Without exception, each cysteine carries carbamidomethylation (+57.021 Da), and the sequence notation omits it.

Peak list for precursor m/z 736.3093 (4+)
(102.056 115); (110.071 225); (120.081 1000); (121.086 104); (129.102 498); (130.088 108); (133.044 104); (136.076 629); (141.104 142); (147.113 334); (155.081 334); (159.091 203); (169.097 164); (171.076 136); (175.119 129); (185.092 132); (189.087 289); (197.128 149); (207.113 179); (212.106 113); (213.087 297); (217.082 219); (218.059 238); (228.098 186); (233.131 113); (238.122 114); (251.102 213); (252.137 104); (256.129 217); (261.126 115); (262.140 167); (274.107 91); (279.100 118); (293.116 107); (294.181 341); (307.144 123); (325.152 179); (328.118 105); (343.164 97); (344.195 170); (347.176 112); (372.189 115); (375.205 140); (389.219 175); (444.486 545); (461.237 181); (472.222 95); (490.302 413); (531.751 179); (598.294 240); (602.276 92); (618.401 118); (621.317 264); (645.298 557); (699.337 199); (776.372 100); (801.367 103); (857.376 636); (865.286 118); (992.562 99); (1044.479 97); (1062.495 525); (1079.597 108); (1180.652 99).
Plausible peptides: {"SEGCGCVDYEFSPGTSFPEHTHAQDK": "90%"}
Modified residues: only the fixed ones
Elemental formula: C124H176N34O46S2
Calculated monoisotopic mass: 2941.1919 Da
Precursor error: +5.5 ppm
Intensity explained: 43%
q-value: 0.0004
Protein match: Uncharacterized protein (CLF_109936, G7YK00)
Position in protein: 28-53
Organism: Clonorchis sinensis
Neutral mass: 2941.208 Da
Residues the ladder does not order: S1-E2, C4-D8, Y9-F17, P18-H20, A23-Q24
Explained peaks: 102.056 E immonium | 110.071 H immonium | 120.081 F immonium | 121.086 F immonium isotope | 129.102 y1-H2O | 130.088 y1-NH3 | 133.044 C(cam) immonium | 136.076 Y immonium | 147.113 y1 | 189.087 a2 | 217.082 b2 | 256.129 int PGT | 262.140 y2 | 274.107 b3 | 343.164 int SPGT | 372.189 y3-H2O | 461.237 y4 | 531.751 y9^2 | 598.294 y5 | 699.337 y6 | 865.286 b8 | 1044.479 y9-H2O | 1062.495 y9

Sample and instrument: Species in the dataset: Rattus norvegicus and Clonorchis sinensis. Experimental condition: time: adult stage. Peptides were generated by digestion with trypsin. These spectra were measured on LTQ Orbitrap Elite.